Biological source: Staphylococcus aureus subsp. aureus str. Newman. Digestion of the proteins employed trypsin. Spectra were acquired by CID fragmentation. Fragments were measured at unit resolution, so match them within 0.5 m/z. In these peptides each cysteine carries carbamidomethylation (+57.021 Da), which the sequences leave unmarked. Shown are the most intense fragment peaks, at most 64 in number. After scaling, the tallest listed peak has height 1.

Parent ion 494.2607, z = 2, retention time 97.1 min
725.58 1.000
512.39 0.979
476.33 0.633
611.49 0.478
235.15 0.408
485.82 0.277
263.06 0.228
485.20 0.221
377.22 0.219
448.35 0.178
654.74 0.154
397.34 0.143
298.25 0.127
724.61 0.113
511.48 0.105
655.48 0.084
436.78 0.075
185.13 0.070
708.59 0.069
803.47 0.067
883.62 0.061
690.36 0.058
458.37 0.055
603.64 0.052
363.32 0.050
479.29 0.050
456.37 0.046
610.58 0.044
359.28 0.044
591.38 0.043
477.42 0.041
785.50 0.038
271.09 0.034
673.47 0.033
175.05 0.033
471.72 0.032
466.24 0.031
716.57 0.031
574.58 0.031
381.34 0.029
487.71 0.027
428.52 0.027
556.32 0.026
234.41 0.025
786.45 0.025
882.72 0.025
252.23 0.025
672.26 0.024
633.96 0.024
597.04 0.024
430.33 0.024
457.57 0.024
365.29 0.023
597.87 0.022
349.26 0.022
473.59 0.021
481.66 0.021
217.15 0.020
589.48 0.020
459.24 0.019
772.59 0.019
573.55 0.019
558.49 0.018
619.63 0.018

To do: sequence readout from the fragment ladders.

Taking the precursor at m/z 494.2607 with its charge of 2+, we get a neutral mass of 986.507 Da.

The y ions, taken from the C-terminus, build up from water plus a proton (19.018):
y? 185.13: +166.11 = a gap (residues unknown)
y? 298.25: +113.12 = L/I
y? 397.34: +99.09 = V
y? 512.39: +115.05 = D
y? 611.49: +99.10 = V
y? 725.58: +114.09 = N
Delta (MH+ - last y): 261.93 = perhaps D + F, or D + M(+15.99), or M + M, or V + Y (order unknown)

The b ions, taken from the N-terminus, build up from a proton (1.007):
b2 263.06: +262.05 = perhaps D + F, or D + M(+15.99), or M + M, or V + Y (order unknown)
b3 377.22: +114.16 = N
b4 476.33: +99.11 = V
b5 591.38: +115.05 = D
b6 690.36: +98.98 = V
b7 803.47: +113.11 = L/I
End of the b ladder to MH+ - H2O: 166.03 = a gap (residues unknown)

Combined: <262.05>NVDVL<166.11>. These steps give only the mass of each gap. Each L may be isoleucine.

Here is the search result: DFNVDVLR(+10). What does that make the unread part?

DF accounts for the 262.05 gap (calc. 262.095).
R(+10) accounts for the 166.11 gap (calc. 166.109).
Peptide mass: 986.506 Da (calculated).

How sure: high, 99%
Assignments: 185.13 = y1, 235.15 = a2, 263.06 = b2, 298.25 = y2, 349.26 = a3, 359.28 = b3-H2O, 363.32 = y6 2+, 377.22 = b3, 397.34 = y3, 436.78 = y7 2+, 448.35 = a4, 476.33 = b4, 477.42 = b4 iso1, 485.20 = prec-H2O 2+, 512.39 = y4, 591.38 = b5, 611.49 = y5, 690.36 = b6, 725.58 = y6, 785.50 = b7-H2O, 803.47 = b7